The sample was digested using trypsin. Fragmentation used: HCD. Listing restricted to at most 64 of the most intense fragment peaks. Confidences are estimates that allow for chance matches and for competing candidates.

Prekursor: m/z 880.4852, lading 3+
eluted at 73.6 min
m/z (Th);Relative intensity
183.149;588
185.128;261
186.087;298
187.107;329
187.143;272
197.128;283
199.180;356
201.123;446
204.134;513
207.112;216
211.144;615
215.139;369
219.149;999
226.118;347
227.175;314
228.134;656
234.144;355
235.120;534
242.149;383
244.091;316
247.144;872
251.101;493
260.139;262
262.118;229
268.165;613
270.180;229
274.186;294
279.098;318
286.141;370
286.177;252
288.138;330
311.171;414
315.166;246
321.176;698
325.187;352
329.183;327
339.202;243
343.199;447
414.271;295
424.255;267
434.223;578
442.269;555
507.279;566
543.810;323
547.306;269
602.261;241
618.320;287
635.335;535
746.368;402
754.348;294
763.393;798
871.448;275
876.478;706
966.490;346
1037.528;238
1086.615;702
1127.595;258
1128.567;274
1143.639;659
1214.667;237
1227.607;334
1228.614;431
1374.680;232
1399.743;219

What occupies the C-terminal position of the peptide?
K (lysine).

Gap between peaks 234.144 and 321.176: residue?
It works out to 87.032, which fits serine (S) (residue mass 87.032).

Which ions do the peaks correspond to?
y2 = 234.144; y3 = 321.176; y5 = 507.279; y6 = 635.335; y7 = 763.393; y8 = 876.478; y10 = 1086.615; y10^2 = 543.810; y11 = 1143.639; y12 = 1214.667; y15 = 1399.743; b3 = 286.177; b4 = 343.199; b5 = 442.269; b12 = 1127.595; y7-NH3 = 746.368; b3-H2O = 268.165; b4-H2O = 325.187; b5-H2O = 424.255; a5 = 414.271; GGA internal = 186.087; AGP internal = 226.118; LGG internal = 228.134; AIG internal = 242.149; IGV internal = 270.180; LGD internal = 286.141; QSV internal = 315.166; TLGG internal = 329.183; AGPL internal = 339.202

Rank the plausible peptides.
TAIGVLGDLADTLGGAAGPLIQQSVSSK, 90%
Likely also present: VFVQPHYLENFVQASFNALTEGK (3+, m/z 880.11): y2 = 204.134; b2 = 247.144; y4 = 434.223; y5 = 547.306; b7 = 871.448; y9 = 966.490; y10 = 1037.528; b11 = 1374.680